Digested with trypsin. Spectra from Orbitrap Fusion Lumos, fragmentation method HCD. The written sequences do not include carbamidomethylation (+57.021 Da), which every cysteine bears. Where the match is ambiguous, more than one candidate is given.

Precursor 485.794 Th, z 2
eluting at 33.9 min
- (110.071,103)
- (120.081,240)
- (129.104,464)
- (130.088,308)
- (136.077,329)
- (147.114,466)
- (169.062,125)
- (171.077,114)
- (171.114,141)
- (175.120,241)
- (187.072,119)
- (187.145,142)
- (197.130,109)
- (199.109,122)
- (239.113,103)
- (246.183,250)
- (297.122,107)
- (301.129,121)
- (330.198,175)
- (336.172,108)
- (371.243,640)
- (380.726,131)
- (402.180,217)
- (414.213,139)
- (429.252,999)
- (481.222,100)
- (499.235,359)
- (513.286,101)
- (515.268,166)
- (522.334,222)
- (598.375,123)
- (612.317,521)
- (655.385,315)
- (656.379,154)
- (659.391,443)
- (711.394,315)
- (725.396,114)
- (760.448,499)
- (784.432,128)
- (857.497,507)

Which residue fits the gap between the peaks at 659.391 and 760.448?
Here the gap is 101.057, a match for threonine (T) with its residue mass of 101.048.

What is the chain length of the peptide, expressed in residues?
8 residues in total.

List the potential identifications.
  IPTHYIVK	99%

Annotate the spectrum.
110.071 -> Imm-H | 129.104 -> y1-H2O | 130.088 -> y1-NH3 | 136.077 -> Imm-Y | 147.114 -> y1 | 171.114 -> internal PT-CO | 199.109 -> internal PT | 246.183 -> y2 | 301.129 -> internal HY | 330.198 -> y5²⁺ | 336.172 -> internal PTH | 380.726 -> y6²⁺ | 402.180 -> internal THY | 429.252 -> y7²⁺ | 499.235 -> internal PTHY | 513.286 -> internal HYIV | 515.268 -> internal THYI | 522.334 -> y4 | 612.317 -> b5 | 659.391 -> y5 | 711.394 -> internal PTHYIV | 725.396 -> b6 | 760.448 -> y6 | 857.497 -> y7

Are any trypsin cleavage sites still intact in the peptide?
None.